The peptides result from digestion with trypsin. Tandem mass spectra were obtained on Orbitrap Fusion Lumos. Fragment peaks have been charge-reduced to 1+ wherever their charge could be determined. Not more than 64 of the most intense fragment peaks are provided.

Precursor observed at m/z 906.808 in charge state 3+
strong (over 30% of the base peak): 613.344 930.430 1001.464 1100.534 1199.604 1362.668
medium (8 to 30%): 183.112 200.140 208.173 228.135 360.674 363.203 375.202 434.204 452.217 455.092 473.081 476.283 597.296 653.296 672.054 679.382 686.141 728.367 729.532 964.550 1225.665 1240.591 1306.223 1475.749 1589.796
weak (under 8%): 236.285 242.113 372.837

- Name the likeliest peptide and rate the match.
  QVGPSIVSTLFNIYVVASDDHISTR 99%

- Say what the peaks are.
  200.14 is a2, 228.14 is b2, 242.11 is internal-GPS, 363.20 is y3, 375.20 is internal-LFN, 452.22 is b5-NH3, 476.28 is y4, 613.34 is y5, 728.37 is y6, 930.43 is y8, 964.55 is b10-H2O, 1001.46 is y9, 1100.53 is y10, 1199.60 is y11, 1225.67 is b12-H2O, 1362.67 is y12, 1475.75 is y13, 1589.80 is y14